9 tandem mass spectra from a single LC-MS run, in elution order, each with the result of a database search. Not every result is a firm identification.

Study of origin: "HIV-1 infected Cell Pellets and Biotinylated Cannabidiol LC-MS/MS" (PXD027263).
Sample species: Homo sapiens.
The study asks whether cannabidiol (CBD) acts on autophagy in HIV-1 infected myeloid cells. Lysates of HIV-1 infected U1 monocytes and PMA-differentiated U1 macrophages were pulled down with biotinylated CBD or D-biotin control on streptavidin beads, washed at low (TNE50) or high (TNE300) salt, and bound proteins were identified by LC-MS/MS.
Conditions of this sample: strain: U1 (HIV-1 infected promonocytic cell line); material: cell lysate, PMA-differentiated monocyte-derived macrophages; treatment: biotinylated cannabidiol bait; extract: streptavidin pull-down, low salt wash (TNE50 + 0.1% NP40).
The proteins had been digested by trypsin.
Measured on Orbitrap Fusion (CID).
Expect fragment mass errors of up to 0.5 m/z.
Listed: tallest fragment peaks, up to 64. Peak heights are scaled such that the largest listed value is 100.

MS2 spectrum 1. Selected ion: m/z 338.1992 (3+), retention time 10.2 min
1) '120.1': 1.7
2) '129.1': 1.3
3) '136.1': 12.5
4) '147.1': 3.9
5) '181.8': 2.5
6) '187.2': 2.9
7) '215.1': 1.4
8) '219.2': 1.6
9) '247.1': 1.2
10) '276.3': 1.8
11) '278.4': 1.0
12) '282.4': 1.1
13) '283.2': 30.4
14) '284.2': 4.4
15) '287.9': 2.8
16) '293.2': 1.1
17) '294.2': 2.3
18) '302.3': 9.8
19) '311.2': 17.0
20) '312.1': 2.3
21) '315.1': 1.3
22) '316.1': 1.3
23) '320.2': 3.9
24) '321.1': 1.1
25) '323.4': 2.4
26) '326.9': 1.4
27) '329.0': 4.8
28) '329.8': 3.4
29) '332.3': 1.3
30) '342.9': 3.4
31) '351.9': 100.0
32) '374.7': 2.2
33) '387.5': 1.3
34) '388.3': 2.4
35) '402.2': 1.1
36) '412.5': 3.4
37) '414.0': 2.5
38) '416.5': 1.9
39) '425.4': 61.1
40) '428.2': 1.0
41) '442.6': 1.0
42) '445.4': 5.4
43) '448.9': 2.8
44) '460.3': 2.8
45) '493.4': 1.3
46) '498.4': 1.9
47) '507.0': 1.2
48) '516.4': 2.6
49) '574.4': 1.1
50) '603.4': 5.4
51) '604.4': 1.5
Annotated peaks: 147.1 -> y1 +K, 388.3 -> y3 +LK, 516.4 -> y4 +Q, 603.4 -> y5 +S, 302.3 -> y5++, 351.9 -> y6++ +V, 425.4 -> y7++ +F, 311.2 -> b2 +YF, 283.2 -> a2, 136.1 -> imm(Y), 604.4 -> y5 13C
Rank 1: YFVSQLKK, 0.99

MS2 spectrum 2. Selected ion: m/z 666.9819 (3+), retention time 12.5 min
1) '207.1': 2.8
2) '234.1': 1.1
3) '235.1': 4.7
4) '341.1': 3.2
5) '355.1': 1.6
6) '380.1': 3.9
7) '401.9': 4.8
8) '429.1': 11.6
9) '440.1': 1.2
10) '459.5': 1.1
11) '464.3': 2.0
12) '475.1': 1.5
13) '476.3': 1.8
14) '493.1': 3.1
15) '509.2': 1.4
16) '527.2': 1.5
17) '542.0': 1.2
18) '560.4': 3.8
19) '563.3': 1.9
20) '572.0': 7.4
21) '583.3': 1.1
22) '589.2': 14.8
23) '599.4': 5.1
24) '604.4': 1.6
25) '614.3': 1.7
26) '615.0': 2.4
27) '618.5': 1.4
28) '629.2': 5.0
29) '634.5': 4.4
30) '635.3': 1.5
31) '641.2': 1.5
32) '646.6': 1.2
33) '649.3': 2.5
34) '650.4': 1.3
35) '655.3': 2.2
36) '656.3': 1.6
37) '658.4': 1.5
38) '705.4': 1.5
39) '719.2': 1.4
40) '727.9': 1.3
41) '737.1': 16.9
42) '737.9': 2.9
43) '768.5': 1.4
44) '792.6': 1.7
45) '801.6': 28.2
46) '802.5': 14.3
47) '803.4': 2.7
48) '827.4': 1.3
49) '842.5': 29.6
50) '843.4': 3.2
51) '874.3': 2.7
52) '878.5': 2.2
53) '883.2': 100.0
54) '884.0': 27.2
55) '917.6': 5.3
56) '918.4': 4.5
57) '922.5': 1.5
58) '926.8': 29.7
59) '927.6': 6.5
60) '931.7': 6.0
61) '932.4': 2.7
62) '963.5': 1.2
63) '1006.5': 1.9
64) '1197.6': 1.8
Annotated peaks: 464.3 -> y4, 634.5 -> y6 +AV, 401.9 -> y8++ +PA, 917.6 -> y9 +D, 572.0 -> y11++ +PK, 629.2 -> y12++ +N, 737.1 -> y14++ +ES, 801.6 -> y15++ +E, 883.2 -> y16++ +Y, 589.2 -> y16+++, 235.1 -> b2 +FS, 429.1 -> b7++, 599.4 -> b10++ +PKD, 380.1 -> b3-H2O, 207.1 -> a2, 926.8 -> y17++ or b17++, 635.3 -> y6 13C
Rank 1: FSYEESNPKDPAAVTESK, 0.99

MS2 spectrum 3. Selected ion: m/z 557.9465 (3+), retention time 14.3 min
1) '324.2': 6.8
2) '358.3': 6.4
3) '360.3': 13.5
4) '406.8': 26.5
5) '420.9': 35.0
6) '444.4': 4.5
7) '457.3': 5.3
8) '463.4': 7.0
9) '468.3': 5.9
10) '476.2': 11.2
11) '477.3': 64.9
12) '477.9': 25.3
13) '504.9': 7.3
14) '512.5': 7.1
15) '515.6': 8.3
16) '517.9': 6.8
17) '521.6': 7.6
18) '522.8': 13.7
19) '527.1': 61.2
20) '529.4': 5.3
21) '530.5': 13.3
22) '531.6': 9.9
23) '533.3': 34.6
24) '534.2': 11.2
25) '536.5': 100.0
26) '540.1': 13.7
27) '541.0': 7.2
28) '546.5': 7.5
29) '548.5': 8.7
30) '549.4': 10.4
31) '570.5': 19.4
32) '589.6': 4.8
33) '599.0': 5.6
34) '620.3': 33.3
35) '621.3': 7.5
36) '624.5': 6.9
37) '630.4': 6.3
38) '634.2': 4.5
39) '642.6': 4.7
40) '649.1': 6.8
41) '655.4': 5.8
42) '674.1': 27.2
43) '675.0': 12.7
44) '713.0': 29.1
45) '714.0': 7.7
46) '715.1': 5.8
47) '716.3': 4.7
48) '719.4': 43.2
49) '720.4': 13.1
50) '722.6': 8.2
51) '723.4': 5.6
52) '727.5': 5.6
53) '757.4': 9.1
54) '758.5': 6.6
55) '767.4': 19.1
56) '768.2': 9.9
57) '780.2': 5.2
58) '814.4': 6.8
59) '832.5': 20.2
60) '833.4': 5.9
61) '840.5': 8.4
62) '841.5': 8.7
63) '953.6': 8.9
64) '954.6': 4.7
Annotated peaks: 476.2 -> y4, 533.3 -> y5 +G, 620.3 -> y6 +S, 719.4 -> y7 +V, 360.3 -> y7++, 832.5 -> y8 +I, 630.4 -> b5, 840.5 -> b7 +PL, 420.9 -> b7++, 953.6 -> b8 +I, 477.3 -> b8++, 527.1 -> b9++ +V, 570.5 -> b10++ +S, 599.0 -> b11++ +G, 814.4 -> y8-H2O, 534.2 -> y5 13C, 621.3 -> y6 13C, 720.4 -> y7 13C, 833.4 -> y8 13C, 954.6 -> b8 13C
Rank 1: FHPTM(+15.99)PLIVSGADDR, 0.98

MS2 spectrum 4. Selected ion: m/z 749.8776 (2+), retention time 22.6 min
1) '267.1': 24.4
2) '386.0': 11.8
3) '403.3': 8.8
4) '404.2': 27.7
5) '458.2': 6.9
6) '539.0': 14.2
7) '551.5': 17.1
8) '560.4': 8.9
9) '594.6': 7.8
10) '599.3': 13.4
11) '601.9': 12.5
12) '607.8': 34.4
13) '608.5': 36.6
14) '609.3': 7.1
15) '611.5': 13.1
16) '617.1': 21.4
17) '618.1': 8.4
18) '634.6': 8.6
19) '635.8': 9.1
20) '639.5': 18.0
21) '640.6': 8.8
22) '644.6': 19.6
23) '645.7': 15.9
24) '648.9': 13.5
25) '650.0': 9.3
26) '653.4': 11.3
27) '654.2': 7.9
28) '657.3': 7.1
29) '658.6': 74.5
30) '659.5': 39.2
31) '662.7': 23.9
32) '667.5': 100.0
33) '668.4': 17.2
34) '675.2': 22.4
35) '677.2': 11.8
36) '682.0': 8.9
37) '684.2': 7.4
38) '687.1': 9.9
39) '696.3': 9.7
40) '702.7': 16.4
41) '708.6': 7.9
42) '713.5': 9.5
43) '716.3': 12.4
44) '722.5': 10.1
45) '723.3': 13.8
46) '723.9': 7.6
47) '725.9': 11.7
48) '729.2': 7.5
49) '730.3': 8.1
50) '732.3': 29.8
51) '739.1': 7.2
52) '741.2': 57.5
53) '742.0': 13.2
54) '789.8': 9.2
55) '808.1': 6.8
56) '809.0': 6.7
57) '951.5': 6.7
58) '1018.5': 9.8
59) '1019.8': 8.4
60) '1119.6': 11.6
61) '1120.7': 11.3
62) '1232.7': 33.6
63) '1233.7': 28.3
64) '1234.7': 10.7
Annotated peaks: 267.1 -> y2 +TF, 594.6 -> y5 +LTL, 722.5 -> y6 +K, 657.3 -> y11++, 1018.5 -> b9, 1119.6 -> b10 +T, 1232.7 -> b11 +L, 617.1 -> b11++, 667.5 -> b12++ +T, 741.2 -> precursor-H2O++, 1233.7 -> b11 13C
Rank 1: NASEM(+15.99)IDKLTLTF, 0.98

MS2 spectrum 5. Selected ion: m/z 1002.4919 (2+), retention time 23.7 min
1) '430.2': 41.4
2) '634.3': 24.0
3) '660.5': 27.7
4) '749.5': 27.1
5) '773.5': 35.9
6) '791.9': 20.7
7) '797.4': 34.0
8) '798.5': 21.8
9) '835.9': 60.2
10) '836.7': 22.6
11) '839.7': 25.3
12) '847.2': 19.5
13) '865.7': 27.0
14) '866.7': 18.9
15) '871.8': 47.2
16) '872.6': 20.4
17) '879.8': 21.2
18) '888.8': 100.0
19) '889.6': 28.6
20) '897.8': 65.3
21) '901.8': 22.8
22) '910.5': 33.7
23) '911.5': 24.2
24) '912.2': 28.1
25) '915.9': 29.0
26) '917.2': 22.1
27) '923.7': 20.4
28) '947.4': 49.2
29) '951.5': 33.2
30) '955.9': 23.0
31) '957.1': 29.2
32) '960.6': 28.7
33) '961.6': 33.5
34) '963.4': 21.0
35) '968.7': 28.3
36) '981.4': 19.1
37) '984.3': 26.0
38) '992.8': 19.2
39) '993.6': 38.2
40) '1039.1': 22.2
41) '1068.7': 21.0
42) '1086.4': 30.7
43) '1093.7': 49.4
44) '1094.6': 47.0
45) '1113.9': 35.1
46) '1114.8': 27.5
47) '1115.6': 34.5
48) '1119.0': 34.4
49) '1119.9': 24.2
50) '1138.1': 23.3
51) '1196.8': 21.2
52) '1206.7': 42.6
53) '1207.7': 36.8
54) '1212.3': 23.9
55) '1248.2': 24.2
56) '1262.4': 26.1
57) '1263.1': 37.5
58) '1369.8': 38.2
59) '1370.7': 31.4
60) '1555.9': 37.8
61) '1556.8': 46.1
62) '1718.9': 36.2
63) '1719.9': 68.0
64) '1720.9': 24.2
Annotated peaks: 749.5 -> y6, 1093.7 -> y9 +TNE, 1206.7 -> y10 +L, 1369.8 -> y11 +Y, 1555.9 -> y12 +W, 1718.9 -> y13 +Y, 634.3 -> b4, 797.4 -> b5 +Y, 910.5 -> b6 +L, 430.2 -> b3-H2O, 798.5 -> b5 13C, 911.5 -> b6 13C, 1207.7 -> y10 13C, 1370.7 -> y11 13C
Rank 1: HFYWYLTNEGIQYLR picked at isotope +1, 0.80

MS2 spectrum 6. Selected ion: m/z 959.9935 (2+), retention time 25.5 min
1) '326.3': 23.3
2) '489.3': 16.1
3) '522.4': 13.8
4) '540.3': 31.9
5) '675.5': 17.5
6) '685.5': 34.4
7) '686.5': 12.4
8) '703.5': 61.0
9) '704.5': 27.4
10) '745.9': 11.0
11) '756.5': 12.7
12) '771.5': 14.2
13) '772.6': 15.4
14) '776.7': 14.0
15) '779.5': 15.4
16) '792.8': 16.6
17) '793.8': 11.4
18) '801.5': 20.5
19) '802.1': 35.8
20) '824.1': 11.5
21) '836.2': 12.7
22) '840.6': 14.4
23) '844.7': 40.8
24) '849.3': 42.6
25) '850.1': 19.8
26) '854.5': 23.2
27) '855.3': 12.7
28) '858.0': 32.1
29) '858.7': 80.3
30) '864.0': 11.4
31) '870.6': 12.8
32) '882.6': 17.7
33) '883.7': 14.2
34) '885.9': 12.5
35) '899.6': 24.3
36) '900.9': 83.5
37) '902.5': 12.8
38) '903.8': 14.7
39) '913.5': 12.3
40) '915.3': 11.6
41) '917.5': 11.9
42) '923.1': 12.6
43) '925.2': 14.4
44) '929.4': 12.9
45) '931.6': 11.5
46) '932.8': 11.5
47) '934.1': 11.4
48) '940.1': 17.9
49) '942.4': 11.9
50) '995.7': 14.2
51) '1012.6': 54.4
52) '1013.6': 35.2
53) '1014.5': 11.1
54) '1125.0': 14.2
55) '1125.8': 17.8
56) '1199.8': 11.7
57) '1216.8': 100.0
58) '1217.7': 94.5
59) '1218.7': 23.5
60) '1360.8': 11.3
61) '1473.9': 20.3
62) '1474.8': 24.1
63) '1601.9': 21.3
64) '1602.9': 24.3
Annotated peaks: 931.6 -> y7, 1216.8 -> y10 +PTS, 489.3 -> b4, 703.5 -> b6 +TL, 1360.8 -> b12, 1473.9 -> b13 +L, 1601.9 -> b14 +Q, 858.0 -> b15++ +L, 913.5 -> y7-H2O, 685.5 -> b6-H2O, 675.5 -> a6, 772.6 -> a7, 686.5 -> b6-H2O 13C, 704.5 -> b6 13C, 1217.7 -> y10 13C, 1602.9 -> b14 13C
Rank 1: YPIDTLPTSKEDLQLW, 0.85

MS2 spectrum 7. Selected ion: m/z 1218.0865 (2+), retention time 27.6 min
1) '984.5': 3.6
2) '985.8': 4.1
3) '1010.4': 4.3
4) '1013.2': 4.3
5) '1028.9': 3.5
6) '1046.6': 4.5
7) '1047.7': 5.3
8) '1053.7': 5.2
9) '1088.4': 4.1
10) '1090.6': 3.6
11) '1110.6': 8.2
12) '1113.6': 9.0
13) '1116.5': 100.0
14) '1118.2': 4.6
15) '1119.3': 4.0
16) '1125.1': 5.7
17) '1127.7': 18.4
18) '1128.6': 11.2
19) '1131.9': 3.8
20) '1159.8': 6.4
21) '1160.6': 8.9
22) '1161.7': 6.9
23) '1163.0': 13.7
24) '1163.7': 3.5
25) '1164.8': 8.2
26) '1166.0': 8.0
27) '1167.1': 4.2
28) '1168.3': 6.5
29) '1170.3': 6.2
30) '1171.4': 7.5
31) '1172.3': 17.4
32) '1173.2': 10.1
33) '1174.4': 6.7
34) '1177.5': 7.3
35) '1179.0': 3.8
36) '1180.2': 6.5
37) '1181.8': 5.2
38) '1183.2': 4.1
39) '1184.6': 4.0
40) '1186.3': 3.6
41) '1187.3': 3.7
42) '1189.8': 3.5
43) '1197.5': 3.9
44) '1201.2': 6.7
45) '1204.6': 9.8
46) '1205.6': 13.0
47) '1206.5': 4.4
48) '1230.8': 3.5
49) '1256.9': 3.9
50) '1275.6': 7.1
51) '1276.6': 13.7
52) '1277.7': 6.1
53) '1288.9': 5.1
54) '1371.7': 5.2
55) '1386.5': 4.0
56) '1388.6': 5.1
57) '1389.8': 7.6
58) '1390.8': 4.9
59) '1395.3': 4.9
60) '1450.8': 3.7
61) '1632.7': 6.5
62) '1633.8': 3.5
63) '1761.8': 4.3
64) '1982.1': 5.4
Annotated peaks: 1205.6 -> y10, 1276.6 -> y11 +A, 1389.8 -> y12 +L, 1632.7 -> y14 +GW, 1761.8 -> y15 +E, 1046.6 -> b10, 1159.8 -> b11 +L, 1230.8 -> b12 +A, 1450.8 -> b14 +GY, 1371.7 -> y12-H2O, 1206.5 -> y10 13C, 1277.7 -> y11 13C, 1390.8 -> y12 13C, 1633.8 -> y14 13C
Rank 1: GALVLGYEGWLAGYQM(+15.99)N(+0.98)FETAK, 0.45 / GALVLGYEGWLAGYQ(+0.98)M(+15.99)NFETAK, 0.40

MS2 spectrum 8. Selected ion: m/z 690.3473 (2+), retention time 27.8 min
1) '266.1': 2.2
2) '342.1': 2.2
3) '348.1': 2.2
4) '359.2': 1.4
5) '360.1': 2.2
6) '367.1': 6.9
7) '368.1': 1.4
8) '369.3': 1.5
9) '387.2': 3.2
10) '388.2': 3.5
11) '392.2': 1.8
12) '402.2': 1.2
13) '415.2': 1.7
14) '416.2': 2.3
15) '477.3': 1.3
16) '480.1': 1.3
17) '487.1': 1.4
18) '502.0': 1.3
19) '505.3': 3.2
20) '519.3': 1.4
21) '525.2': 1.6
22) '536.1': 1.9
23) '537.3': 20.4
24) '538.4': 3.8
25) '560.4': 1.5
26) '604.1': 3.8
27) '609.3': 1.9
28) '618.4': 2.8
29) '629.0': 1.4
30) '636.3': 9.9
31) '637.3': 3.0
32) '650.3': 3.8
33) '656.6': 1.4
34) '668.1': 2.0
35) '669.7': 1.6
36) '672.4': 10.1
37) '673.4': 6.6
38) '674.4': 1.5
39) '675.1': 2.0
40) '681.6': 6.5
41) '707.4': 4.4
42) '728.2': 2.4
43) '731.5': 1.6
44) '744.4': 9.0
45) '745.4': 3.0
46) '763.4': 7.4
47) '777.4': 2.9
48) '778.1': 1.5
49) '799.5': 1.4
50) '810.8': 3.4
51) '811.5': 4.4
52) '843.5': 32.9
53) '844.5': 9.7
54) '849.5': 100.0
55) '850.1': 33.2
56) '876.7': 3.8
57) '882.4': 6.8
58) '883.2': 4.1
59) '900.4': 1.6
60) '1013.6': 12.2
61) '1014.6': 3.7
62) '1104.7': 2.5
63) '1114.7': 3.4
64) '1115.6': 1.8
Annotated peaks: 266.1 -> y2 +SC(+57.02), 367.1 -> y3 +T, 537.3 -> y5 +GL, 636.3 -> y6 +V, 707.4 -> y7 +A, 673.4 -> b6, 744.4 -> b7 +A, 843.5 -> b8 +V, 1013.6 -> b10 +GL, 1114.7 -> b11 +T, 618.4 -> y6-H2O, 882.4 -> b9-H2O, 681.6 -> precursor-H2O++, 368.1 -> y3 13C, 538.4 -> y5 13C, 637.3 -> y6 13C, 674.4 -> b6 13C, 745.4 -> b7 13C, 844.5 -> b8 13C, 1014.6 -> b10 13C, 1115.6 -> b11 13C
Rank 1: LGIM(+15.99)ELAVGLTSC(+57.02), 0.99

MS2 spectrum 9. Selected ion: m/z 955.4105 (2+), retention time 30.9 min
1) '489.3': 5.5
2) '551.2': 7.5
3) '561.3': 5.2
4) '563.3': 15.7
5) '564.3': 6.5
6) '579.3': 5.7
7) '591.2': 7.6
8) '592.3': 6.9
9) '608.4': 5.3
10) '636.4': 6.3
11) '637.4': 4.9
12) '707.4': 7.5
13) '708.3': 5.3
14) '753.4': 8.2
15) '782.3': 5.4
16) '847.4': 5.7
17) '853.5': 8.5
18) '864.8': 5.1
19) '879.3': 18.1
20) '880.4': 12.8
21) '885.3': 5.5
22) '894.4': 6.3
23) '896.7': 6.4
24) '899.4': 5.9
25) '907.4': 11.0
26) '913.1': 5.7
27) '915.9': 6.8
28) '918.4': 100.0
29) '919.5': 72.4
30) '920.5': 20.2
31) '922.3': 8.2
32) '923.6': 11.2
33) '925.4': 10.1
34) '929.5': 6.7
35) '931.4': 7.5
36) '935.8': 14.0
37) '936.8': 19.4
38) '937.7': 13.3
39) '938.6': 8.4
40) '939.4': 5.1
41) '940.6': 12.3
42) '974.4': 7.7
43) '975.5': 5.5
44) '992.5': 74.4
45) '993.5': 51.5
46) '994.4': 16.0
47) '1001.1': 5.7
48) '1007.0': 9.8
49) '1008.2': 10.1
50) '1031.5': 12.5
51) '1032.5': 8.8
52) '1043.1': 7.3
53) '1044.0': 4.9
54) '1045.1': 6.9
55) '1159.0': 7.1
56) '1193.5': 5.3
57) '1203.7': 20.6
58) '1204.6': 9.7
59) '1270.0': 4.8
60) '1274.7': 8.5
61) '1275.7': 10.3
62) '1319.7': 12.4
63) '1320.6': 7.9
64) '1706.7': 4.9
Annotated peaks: 591.2 -> y4, 918.4 -> y7 +PTE, 1031.5 -> y8 +I, 1203.7 -> y10 +GD, 1274.7 -> y11 +A, 636.4 -> b5, 707.4 -> b6 +A, 879.3 -> b8 +GD, 992.5 -> b9 +I, 1319.7 -> b12 +PTE, 489.3 -> b4-H2O, 974.4 -> b9-H2O, 608.4 -> a5, 880.4 -> b8 13C, 919.5 -> y7 13C, 975.5 -> b9-H2O 13C, 993.5 -> b9 13C, 1032.5 -> y8 13C, 1204.6 -> y10 13C, 1320.6 -> b12 13C
Rank 1: EVDYEAGDIPTEWEAW, 0.85